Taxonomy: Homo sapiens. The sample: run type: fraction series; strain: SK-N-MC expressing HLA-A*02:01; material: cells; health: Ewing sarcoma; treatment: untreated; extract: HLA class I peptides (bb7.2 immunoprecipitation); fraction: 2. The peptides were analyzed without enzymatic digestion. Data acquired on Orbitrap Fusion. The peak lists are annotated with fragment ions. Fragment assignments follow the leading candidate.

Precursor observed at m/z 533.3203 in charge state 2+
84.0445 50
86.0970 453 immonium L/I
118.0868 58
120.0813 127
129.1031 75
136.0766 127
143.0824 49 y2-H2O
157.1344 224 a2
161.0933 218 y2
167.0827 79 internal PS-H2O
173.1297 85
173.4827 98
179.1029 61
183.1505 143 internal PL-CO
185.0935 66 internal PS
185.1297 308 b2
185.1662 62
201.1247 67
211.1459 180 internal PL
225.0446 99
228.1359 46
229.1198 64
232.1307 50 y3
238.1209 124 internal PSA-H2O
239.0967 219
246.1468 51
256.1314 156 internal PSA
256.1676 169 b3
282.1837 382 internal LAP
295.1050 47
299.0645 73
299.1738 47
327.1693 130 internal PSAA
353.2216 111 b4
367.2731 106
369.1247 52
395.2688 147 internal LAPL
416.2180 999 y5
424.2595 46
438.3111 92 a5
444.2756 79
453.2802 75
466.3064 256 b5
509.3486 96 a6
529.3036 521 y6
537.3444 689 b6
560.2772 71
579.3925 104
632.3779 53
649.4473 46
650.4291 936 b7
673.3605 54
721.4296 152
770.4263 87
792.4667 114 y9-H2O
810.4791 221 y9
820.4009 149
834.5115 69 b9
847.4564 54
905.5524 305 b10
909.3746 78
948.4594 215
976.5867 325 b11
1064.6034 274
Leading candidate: ALAPLAIPSAAA, 99%
Modified residues: none | Formula: C49H84N12O14 | Calculated mass: 1064.6230 Da | Error: +2.9 ppm | Intensity explained: 71% | Protein match: Polypyrimidine tract-binding protein 1 (PTBP1, P26599) | Protein positions: 333-344 | Protein's organism: Homo sapiens | Precursor neutral mass: 1064.626 Da | Order taken from the database: A1-L2, P8-S9